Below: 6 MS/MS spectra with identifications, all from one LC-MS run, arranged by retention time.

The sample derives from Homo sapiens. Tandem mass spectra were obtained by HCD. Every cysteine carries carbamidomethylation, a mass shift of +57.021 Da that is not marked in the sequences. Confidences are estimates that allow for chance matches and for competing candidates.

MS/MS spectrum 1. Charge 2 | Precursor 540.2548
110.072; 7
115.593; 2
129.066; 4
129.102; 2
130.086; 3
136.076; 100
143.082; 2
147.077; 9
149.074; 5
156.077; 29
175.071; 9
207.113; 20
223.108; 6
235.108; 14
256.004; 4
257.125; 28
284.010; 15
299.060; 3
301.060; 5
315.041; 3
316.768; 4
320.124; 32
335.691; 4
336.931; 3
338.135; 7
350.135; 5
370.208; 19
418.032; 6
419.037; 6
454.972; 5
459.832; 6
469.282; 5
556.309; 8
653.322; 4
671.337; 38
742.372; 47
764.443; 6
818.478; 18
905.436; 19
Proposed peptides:
- SSYADSVLTH: 0.99
Residues whose order the peaks leave open: none
Ions assigned:
136.08: immonium Y
742.37: y7
671.34: y6
320.12: b3-H2O
156.08: y1
257.13: y2
207.11: YA-CO internal
370.21: y3
905.44: y8
235.11: YA internal
175.07: b2
147.08: a2
556.31: y5
110.07: immonium H
338.14: b3
350.14: YAD internal
469.28: y4
653.32: y6-H2O

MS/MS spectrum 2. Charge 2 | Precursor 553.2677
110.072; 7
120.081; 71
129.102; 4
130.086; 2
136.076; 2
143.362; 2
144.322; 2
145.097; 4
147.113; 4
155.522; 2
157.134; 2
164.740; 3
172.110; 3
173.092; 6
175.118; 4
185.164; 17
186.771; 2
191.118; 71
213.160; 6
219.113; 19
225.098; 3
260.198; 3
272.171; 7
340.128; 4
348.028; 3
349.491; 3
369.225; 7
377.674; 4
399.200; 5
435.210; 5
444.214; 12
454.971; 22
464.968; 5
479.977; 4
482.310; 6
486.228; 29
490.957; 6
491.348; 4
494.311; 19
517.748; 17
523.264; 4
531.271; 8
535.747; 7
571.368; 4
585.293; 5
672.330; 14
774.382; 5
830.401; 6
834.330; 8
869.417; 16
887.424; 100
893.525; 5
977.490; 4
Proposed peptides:
- AFGGTSVSHDK: 0.99
Residues whose order the peaks leave open: G4-T5, H9-D10
Ions assigned:
887.42: y9
191.12: a2
120.08: immonium F
486.23: y4
219.11: b2
517.75: y10^2
869.42: y9-H2O
672.33: y6
444.21: y9^2
110.07: immonium H
830.40: y8
399.20: y3
435.21: y9-H2O^2
585.29: y5
147.11: y1
340.13: SHD internal
129.10: y1-H2O
225.10: SH internal
130.09: y1-NH3

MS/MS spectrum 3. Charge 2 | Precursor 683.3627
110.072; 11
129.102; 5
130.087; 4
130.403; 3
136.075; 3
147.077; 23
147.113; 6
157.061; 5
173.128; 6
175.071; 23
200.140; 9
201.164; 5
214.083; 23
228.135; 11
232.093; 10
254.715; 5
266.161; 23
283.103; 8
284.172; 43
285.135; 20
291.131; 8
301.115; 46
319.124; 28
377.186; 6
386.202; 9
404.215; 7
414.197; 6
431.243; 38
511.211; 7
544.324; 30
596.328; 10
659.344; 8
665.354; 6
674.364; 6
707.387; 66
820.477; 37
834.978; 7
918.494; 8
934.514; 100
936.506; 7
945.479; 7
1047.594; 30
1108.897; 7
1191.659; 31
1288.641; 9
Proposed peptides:
- SSGSINIYLFHK: 0.99
Residues whose order the peaks leave open: none
Ions assigned:
934.51: y7
707.39: y5
301.12: b4-H2O
284.17: y2
431.24: y3
820.48: y6
1191.66: y10
1047.59: y8
544.32: y4
319.12: b4
147.08: a2
175.07: b2
214.08: b3-H2O
266.16: y2-H2O
285.14: FH internal
228.14: IN internal
110.07: immonium H
232.09: b3
596.33: y10^2
200.14: IN-CO internal
291.13: a4
147.11: y1
414.20: b5-H2O
157.06: b2-H2O
129.10: y1-H2O
130.09: y1-NH3
136.08: immonium Y

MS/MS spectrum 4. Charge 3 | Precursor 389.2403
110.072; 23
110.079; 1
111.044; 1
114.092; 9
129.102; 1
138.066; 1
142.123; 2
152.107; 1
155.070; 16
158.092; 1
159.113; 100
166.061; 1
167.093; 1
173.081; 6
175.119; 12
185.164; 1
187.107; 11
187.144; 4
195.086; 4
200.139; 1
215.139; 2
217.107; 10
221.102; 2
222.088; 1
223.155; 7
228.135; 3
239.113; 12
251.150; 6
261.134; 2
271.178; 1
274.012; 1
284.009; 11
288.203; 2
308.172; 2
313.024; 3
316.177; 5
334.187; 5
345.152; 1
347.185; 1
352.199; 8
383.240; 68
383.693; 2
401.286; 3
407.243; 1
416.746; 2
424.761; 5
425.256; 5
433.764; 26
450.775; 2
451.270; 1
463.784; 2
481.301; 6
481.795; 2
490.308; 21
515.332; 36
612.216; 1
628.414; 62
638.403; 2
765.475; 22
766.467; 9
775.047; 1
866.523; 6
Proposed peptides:
- SVLTHLNLLR: 0.99
Residues whose order the peaks leave open: S1-V2
Ions assigned:
159.11: a2
383.24: y6^2
628.41: y5
515.33: y4
433.76: y7^2
110.07: immonium H
765.48: y6
490.31: y8^2
175.12: y1
239.11: TH internal
187.11: b2
352.20: LTH internal
223.16: HL-CO internal
251.15: HL internal
866.52: y7
481.30: y8-H2O^2
424.76: y7-H2O^2
425.26: y7-NH3^2
334.19: LTH-H2O internal
187.14: LT-CO internal
228.14: LN internal
401.29: y3
481.80: y8-NH3^2
215.14: LT internal
221.10: TH-H2O internal
288.20: y2
271.18: y2-NH3
200.14: LN-CO internal
158.09: y1-NH3

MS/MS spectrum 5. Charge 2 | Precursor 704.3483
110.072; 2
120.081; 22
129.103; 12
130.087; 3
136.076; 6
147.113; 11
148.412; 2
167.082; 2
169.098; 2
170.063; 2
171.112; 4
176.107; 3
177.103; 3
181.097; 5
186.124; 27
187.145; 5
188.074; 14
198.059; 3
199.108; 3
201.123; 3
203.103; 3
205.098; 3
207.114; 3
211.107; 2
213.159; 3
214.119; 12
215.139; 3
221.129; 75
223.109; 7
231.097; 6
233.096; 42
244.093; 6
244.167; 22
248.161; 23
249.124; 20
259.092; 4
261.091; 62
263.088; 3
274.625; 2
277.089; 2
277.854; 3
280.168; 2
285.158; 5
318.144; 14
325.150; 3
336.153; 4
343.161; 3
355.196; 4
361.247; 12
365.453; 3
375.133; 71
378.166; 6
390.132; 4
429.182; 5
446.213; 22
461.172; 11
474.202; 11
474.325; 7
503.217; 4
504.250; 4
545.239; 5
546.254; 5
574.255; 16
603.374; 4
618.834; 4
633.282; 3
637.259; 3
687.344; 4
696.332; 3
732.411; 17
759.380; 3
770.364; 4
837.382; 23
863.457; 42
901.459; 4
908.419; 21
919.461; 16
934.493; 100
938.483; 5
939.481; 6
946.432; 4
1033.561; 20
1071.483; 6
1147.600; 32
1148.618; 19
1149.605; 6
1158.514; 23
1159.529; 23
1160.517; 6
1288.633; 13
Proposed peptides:
- MENVAMEELITK: 0.99
Residues whose order the peaks leave open: M1-E2
Ions assigned:
934.49: y8
375.13: b3
261.09: b2
863.46: y7
233.10: a2
1147.60: y10
186.12: NV-CO internal
248.16: y2
1033.56: y9
732.41: y6
361.25: y3
214.12: NV internal
129.10: y1-H2O
474.20: b4
147.11: y1
461.17: AMEE internal
474.33: y4
231.10: EE-CO internal
244.09: EN internal
187.15: IT-CO internal
285.16: NVA internal
545.24: b5
603.37: y5
390.13: MEE internal
171.11: VA internal
503.22: MEEL internal
259.09: EE internal
343.16: ENV internal
130.09: y1-NH3
325.15: ENV-H2O internal
215.14: IT internal

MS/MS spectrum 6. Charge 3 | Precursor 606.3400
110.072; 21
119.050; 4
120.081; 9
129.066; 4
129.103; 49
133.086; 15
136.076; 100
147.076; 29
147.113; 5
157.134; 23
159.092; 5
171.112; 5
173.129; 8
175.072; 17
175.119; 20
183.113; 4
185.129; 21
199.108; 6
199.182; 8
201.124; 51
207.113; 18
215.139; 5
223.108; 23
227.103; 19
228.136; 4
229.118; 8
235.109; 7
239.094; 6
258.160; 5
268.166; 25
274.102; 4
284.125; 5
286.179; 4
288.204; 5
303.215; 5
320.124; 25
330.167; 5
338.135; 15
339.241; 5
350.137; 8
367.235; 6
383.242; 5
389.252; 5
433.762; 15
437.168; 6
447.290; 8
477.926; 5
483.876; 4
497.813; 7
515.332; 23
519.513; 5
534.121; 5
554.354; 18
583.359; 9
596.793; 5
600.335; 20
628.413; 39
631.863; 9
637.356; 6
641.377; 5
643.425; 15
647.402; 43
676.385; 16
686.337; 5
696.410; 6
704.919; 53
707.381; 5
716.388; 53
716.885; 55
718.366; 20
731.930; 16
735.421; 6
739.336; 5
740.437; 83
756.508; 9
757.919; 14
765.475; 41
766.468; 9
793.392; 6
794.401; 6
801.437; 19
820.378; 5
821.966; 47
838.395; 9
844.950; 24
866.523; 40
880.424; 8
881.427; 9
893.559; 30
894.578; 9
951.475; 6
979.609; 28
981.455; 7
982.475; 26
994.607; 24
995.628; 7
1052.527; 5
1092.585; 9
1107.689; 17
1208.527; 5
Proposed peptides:
- KSSYADSVLTHLNLLR: 0.90
Residues whose order the peaks leave open: A5-D6, N13-L14
Ions assigned:
136.08: immonium Y
765.48: y6
866.52: y7
628.41: y5
979.61: y8
320.12: SSY-H2O internal
844.95: y15^2
515.33: y4
110.07: immonium H
600.34: parent-H2O^3
175.12: y1
801.44: y14^2
676.39: y12^2
433.76: y7^2
338.14: SSY internal
757.92: y13^2
583.36: y10^2
838.40: b8
631.86: y11-H2O^2
350.14: YAD internal
437.17: SYAD internal
951.48: b9
199.11: b2-NH3
739.34: b7
288.20: y2
1052.53: b10
383.24: y6^2
820.38: b8-H2O
274.10: ADS internal